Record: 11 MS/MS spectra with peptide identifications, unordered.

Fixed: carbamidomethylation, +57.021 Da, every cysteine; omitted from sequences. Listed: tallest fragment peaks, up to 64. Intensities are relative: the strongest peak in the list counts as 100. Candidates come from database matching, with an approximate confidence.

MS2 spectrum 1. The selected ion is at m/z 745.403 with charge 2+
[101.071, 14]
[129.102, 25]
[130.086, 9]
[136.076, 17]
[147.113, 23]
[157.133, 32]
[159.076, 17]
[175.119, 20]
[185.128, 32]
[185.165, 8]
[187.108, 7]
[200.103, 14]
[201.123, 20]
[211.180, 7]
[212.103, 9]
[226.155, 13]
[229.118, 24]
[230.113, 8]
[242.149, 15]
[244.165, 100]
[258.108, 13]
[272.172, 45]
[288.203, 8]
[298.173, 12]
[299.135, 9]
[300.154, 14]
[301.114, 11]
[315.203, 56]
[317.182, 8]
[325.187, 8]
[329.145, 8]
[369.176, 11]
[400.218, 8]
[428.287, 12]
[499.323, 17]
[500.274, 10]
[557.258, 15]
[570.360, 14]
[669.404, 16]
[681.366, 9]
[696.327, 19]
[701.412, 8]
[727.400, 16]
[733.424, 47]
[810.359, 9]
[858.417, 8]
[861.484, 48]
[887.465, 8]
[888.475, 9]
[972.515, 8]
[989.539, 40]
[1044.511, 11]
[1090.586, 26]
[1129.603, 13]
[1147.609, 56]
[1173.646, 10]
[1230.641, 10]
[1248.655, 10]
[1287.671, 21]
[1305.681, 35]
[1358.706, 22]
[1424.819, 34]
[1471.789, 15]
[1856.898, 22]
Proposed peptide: LAGTGTQQYAALAPK (prob. 99%)
PTMs: none
Annotated peaks:
101.071: immonium Q
129.102: y1-H2O
130.086: y1-NH3
136.076: immonium Y
147.113: y1
157.133: a2
159.076: int GT
185.128: b2
212.103: int TQ-H2O
226.155: y2-H2O
230.113: int TQ
242.149: b3
244.165: y2
298.173: y3-NH3
315.203: y3
325.187: b4-H2O
400.218: b5
428.287: y4
499.323: y5
570.360: y6
733.424: y7
861.484: y8
972.515: y9-NH3
989.539: y9
1044.511: b11-H2O
1090.586: y10
1129.603: y11-H2O
1147.609: y11
1230.641: y12-H2O
1248.655: y12
1287.671: y13-H2O
1305.681: y13
1358.706: y14-H2O

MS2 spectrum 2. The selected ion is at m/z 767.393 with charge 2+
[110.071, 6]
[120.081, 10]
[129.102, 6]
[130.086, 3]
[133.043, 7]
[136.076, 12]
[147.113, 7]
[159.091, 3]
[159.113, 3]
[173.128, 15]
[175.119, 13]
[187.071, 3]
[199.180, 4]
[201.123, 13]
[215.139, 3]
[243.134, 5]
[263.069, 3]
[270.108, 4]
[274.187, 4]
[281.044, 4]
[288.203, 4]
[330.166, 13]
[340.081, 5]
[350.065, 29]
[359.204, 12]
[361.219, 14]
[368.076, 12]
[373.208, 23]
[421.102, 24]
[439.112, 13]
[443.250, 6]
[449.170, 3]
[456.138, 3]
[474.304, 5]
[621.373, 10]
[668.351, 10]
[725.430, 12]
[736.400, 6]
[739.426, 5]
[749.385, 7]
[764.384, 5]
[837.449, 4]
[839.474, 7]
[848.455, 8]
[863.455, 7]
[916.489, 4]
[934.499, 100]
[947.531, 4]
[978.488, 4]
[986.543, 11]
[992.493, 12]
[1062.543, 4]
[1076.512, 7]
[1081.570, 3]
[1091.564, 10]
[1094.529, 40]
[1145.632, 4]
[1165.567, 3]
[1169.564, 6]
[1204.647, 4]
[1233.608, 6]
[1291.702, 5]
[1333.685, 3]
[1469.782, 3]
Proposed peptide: SVDM(+15.99)VFNPLGVPSR (prob. 90%)
PTMs: oxidation on M4
Annotated peaks:
120.081: immonium F
159.113: a2
175.119: y1
359.204: y3
449.170: b4
725.430: y7
839.474: y8
986.543: y9
1076.512: b10

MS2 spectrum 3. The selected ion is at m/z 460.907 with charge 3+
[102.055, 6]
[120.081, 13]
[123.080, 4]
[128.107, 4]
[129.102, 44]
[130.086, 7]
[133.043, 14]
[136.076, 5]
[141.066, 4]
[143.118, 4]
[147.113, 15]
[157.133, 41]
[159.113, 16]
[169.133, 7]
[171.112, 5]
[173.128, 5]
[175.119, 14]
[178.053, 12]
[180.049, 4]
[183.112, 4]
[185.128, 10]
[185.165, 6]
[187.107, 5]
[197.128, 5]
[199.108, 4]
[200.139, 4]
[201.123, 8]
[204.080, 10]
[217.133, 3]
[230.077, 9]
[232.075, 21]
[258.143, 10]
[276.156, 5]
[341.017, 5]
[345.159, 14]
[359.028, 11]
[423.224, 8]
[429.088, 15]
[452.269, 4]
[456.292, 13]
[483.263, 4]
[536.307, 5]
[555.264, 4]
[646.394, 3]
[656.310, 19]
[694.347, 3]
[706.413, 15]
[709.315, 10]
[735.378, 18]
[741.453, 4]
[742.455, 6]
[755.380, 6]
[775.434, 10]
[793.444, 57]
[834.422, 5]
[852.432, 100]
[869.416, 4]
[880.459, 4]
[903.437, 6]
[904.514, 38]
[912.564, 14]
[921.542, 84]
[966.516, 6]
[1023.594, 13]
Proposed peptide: ALCALPVTQHDR (prob. 99%)
PTMs: only the fixed ones
Annotated peaks:
133.043: immonium C(cam)
157.133: a2
175.119: y1
185.128: b2
345.159: b3
483.263: y8 2+
555.264: y4
656.310: y5
755.380: y6
834.422: y7-H2O
852.432: y7

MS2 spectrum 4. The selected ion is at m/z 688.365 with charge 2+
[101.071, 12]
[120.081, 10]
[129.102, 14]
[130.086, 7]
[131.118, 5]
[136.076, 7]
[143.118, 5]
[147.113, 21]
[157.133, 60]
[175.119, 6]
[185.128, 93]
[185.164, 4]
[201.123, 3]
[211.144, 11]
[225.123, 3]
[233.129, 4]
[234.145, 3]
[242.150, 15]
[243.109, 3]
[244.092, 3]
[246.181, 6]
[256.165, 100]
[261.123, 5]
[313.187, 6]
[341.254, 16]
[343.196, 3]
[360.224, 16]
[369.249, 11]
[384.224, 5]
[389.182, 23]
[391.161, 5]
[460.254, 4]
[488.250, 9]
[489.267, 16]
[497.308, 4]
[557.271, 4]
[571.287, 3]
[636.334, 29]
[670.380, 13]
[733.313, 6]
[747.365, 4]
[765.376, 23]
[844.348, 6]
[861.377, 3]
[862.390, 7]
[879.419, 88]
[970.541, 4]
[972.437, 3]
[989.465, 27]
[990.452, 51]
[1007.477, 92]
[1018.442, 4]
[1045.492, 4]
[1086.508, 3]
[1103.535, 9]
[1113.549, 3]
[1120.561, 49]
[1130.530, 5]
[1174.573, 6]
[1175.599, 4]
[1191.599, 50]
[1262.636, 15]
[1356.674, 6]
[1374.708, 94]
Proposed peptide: LAALQNEFENVK (prob. 99%)
PTMs: none
Annotated peaks:
101.071: immonium Q
120.081: immonium F
129.102: y1-H2O
130.086: y1-NH3
147.113: y1
157.133: a2
185.128: b2
242.150: int LQ
243.109: int QN
244.092: int NE
246.181: y2
256.165: b3
313.187: int ALQ
341.254: a4
343.196: y3-NH3
360.224: y3
369.249: b4
384.224: int AALQ
391.161: int NEF
489.267: y4
497.308: b5
636.334: y5
747.365: y6-H2O
765.376: y6
862.390: y7-NH3
879.419: y7
989.465: y8-H2O
990.452: y8-NH3
1007.477: y8
1103.535: y9-NH3
1120.561: y9
1174.573: y10-NH3
1191.599: y10
1262.636: y11

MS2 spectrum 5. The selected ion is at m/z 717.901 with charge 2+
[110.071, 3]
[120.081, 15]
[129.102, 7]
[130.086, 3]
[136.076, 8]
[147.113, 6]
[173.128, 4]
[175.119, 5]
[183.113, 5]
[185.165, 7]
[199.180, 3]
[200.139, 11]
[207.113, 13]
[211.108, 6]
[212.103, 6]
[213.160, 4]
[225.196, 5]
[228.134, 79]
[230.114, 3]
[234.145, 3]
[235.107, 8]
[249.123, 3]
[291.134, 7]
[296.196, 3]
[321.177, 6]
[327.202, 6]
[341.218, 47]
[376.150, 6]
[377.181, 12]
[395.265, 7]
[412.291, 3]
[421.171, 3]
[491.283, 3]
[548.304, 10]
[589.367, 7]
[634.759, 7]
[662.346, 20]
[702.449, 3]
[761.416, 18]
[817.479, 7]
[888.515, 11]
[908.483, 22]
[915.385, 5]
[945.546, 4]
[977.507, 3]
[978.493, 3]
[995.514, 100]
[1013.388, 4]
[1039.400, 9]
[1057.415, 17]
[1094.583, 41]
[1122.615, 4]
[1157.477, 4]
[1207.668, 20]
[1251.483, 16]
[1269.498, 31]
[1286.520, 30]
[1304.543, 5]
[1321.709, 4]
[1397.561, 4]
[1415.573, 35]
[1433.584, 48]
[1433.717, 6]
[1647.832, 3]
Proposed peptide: INLVSFVNGGLSSK (prob. 99%)
PTMs: none
Annotated peaks:
120.081: immonium F
129.102: y1-H2O
130.086: y1-NH3
147.113: y1
185.165: int LV-CO
200.139: a2
207.113: int SF-CO
211.108: b2-NH3
213.160: int LV
228.134: b2
234.145: y2
235.107: int SF
321.177: y3
327.202: int NLV
341.218: b3
491.283: y5
548.304: y6
662.346: y7
761.416: y8
908.483: y9
977.507: y10-H2O
978.493: y10-NH3
995.514: y10
1094.583: y11
1207.668: y12
1321.709: y13

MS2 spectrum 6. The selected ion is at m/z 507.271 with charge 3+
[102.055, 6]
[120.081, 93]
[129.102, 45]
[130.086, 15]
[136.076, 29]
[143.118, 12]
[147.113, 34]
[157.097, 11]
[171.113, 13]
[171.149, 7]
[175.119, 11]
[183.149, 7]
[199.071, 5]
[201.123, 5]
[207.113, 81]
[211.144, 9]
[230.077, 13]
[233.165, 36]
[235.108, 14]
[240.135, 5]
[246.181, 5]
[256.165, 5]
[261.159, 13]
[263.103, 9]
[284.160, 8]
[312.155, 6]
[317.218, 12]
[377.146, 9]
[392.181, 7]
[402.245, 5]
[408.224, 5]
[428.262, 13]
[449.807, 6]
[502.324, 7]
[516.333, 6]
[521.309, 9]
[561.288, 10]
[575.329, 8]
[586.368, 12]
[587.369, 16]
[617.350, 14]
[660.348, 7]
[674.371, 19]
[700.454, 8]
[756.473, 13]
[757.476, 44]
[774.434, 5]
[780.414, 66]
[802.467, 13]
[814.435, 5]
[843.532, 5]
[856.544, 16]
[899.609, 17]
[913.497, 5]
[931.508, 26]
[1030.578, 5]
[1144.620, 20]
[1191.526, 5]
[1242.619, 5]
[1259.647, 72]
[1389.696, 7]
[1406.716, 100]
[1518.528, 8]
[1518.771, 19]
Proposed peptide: LFDNVEKLEDAVK (prob. 99%)
PTMs: none
Annotated peaks:
102.055: immonium E
120.081: immonium F
129.102: y1-H2O
130.086: y1-NH3
143.118: int AV-CO
147.113: y1
171.113: int AV
230.077: int DN
233.165: a2
235.108: int FD-CO
246.181: y2
261.159: b2
263.103: int FD
317.218: y3
377.146: int FDN
561.288: y5
674.371: y6
802.467: y7
913.497: y8-H2O
931.508: y8
1030.578: y9
1144.620: y10
1242.619: y11-NH3
1259.647: y11
1389.696: y12-NH3
1406.716: y12

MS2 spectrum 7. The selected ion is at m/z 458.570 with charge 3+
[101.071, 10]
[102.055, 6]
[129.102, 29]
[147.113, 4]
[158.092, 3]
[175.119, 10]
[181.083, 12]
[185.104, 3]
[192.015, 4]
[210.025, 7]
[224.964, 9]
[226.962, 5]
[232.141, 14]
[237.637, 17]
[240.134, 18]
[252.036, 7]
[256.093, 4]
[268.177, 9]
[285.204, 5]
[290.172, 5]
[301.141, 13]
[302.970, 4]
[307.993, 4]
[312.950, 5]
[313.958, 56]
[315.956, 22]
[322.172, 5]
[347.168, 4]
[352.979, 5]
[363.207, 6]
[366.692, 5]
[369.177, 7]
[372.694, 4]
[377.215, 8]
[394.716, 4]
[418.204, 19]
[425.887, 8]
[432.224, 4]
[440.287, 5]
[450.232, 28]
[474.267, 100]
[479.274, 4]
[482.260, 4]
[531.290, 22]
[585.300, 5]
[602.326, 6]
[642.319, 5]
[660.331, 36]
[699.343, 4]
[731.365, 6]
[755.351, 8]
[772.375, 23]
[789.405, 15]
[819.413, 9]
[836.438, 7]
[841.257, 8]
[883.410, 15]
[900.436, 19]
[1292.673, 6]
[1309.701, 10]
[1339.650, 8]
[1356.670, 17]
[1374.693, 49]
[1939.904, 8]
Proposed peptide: KRPNM(+15.99)EQPTTR (prob. 99%)
PTMs: oxidation on M5
Annotated peaks:
101.071: immonium Q
102.055: immonium E
158.092: y1-NH3
175.119: y1
237.637: y4 2+
268.177: b2-NH3
285.204: b2
322.172: b5 2+
377.215: y3
474.267: y4
479.274: b4-NH3
585.300: y5-NH3
602.326: y5
731.365: y6
755.351: b6-NH3
772.375: b6
836.438: b7-CH4SO
883.410: b7-NH3
900.436: b7

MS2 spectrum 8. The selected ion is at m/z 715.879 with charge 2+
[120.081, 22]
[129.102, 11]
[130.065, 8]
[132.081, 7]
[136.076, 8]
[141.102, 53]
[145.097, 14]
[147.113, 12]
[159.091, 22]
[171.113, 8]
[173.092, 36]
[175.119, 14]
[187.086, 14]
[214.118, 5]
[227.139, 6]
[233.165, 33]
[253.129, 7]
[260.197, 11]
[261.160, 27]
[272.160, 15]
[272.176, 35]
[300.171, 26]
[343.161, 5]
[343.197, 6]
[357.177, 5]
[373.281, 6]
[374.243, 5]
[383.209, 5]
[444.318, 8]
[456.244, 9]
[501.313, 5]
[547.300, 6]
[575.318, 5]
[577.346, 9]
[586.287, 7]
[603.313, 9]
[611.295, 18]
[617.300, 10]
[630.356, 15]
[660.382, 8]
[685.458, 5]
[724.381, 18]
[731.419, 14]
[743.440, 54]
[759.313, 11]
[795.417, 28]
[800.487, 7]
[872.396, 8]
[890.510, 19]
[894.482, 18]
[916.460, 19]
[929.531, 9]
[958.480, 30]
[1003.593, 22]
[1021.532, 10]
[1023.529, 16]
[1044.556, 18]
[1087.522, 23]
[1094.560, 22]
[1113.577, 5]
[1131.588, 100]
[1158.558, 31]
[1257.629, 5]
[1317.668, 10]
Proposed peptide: LWSDEDQLAILK (prob. 99%)
PTMs: none
Annotated peaks:
129.102: y1-H2O
147.113: y1
159.091: immonium W
260.197: y2
272.176: a2
300.171: b2
357.177: int DQL
373.281: y3
444.318: y4
685.458: y6
800.487: y7
929.531: y8
1044.556: y9
1113.577: y10-H2O
1131.588: y10
1317.668: y11

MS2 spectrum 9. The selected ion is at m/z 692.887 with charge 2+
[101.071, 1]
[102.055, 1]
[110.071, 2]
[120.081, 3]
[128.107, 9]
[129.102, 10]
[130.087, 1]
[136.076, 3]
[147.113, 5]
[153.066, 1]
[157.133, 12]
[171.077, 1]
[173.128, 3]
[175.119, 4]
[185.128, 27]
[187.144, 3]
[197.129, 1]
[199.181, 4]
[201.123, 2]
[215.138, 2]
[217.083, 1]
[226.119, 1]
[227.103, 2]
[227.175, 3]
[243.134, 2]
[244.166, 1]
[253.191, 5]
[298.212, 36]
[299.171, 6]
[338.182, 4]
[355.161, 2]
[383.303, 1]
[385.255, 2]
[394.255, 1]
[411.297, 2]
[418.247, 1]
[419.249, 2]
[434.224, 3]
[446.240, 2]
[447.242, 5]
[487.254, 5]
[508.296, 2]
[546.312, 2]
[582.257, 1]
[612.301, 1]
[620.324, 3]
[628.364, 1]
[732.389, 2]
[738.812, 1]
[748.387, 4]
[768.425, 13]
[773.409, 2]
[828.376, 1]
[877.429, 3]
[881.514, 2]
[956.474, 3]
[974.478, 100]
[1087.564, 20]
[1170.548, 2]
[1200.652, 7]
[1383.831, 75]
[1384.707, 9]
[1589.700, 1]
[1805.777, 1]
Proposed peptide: AIILPEQSVASEK (prob. 99%)
PTMs: none
Annotated peaks:
101.071: immonium Q
102.055: immonium E
129.102: y1-H2O
130.087: y1-NH3
147.113: y1
157.133: a2
185.128: b2
199.181: int II-CO
217.083: int SE
227.103: int PE
227.175: int II
298.212: b3
355.161: int PEQ
383.303: a4
411.297: b4
434.224: y4
612.301: int PEQSVA
620.324: y6
748.387: y7
877.429: y8
956.474: y9-H2O
974.478: y9
1087.564: y10
1200.652: y11

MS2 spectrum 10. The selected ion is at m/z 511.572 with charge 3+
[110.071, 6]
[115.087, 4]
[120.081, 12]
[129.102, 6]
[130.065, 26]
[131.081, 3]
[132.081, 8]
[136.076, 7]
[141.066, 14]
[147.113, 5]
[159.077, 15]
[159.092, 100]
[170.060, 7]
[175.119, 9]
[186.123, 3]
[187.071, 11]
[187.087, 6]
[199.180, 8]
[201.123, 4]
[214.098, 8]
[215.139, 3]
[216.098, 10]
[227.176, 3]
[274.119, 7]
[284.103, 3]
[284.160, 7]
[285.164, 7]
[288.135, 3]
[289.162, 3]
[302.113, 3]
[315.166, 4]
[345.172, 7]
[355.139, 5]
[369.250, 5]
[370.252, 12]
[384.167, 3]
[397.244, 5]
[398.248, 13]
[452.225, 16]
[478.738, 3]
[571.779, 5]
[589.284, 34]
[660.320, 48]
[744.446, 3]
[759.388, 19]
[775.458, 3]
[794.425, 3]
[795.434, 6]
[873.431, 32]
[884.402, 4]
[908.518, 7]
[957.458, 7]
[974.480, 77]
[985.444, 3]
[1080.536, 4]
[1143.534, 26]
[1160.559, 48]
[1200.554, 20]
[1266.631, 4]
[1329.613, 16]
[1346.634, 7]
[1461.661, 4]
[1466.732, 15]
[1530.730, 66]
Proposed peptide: ADWWTNVAHYNR (prob. 99%)
PTMs: none
Annotated peaks:
110.071: immonium H
136.076: immonium Y
159.077: a2
159.092: immonium W
175.119: y1
187.071: b2
216.098: int TN
274.119: int DW-CO
288.135: int WT
289.162: y2
302.113: int DW
315.166: int TNV
355.139: b3-H2O
452.225: y3
478.738: y8-H2O 2+
571.779: y9-H2O 2+
589.284: y4
660.320: y5
759.388: y6
873.431: y7
957.458: y8-NH3
974.480: y8
1143.534: y9-NH3
1160.559: y9
1329.613: y10-NH3
1346.634: y10
1461.661: y11

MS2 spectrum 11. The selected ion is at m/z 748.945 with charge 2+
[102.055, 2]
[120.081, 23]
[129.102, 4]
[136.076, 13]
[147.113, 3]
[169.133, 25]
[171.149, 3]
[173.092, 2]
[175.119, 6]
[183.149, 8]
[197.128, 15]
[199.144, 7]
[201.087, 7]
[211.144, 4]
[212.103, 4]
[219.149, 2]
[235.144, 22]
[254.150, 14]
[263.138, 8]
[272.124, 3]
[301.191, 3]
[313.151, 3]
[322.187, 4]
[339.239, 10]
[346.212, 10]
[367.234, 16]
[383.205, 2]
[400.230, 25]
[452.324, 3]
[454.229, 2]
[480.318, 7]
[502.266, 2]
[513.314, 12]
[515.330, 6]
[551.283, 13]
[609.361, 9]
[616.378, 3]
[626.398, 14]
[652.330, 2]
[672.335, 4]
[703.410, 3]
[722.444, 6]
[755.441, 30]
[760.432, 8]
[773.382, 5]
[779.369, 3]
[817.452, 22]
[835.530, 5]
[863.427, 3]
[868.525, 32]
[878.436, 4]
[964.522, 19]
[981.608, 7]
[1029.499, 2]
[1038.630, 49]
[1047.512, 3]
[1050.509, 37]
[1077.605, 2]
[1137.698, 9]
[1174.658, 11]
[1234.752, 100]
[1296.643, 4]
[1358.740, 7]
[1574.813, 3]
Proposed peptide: YVPVGLLEIIPQR (prob. 99%)
PTMs: none
Annotated peaks:
102.055: immonium E
136.076: immonium Y
169.133: int VP-CO
175.119: y1
183.149: int IP-CO
197.128: int VP
211.144: int IP
235.144: a2
254.150: int PVG
263.138: b2
367.234: int PVGL
383.205: y3-NH3
400.230: y3
480.318: int PVGLL
513.314: y4
609.361: int PVGLLE
626.398: y5
755.441: y6
868.525: y7
981.608: y8
1038.630: y9
1137.698: y10
1234.752: y11

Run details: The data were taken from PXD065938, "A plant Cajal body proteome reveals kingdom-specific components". Sample origin: Nicotiana benthamiana. Protease for the digest: trypsin. Fragments with a clear isotope pattern were recalculated as singly charged ions.